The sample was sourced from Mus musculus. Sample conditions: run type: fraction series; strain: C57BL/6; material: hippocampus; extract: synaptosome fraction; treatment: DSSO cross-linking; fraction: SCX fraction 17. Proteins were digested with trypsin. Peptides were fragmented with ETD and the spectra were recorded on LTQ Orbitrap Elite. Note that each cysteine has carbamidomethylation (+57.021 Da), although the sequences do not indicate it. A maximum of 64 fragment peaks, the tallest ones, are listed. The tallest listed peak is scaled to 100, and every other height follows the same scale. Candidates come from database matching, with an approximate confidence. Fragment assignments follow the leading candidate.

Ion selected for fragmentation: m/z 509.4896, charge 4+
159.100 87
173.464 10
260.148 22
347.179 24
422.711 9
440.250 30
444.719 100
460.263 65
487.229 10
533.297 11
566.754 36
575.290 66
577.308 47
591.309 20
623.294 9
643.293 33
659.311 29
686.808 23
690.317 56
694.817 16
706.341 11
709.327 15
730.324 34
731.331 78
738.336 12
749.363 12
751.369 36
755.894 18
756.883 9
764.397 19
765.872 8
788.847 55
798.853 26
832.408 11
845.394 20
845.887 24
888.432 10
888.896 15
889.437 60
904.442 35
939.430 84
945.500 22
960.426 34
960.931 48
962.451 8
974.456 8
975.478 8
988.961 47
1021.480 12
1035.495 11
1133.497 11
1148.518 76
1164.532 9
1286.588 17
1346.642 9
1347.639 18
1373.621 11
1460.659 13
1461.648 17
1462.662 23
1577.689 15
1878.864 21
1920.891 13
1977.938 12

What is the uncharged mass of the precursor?
2033.929 Da, where the mass equals 4 times (m/z − 1.00728).

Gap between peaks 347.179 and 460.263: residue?
The separation is 113.084, consistent with leucine or isoleucine (L/I) at residue mass 113.084.

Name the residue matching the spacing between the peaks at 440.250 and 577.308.
That is a gap of 137.058, so it matches histidine (H) (residue mass 137.059).

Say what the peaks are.
ion	m/z
z1	159.100
z2	260.148
z3	347.179
c4	440.250
c8^2+	444.719
z4	460.263
c10^2+	566.754
z5	575.290
c5	577.308
y5	591.309
c11^2+	623.294
z11^2+	643.293
z12^2+	686.808
z6	690.317
y6	706.341
z13^2+	730.324
c13^2+	731.331
c7	751.369
c14^2+	788.847
z14^2+	798.853
c15^2+	845.394
c8	888.432
c16^2+	888.896
z8	904.442
c17^2+	939.430
z17^2+	960.426
z17^2+ M+1	960.931
y9	1035.495
z10	1148.518
y10	1164.532
z11+H	1286.588
c12	1346.642
z12+H	1373.621
c13-H	1460.659
c13	1461.648
c13 M+1	1462.662

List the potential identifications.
{"VEPPHSSHEDLTDDLSTR": 0.99}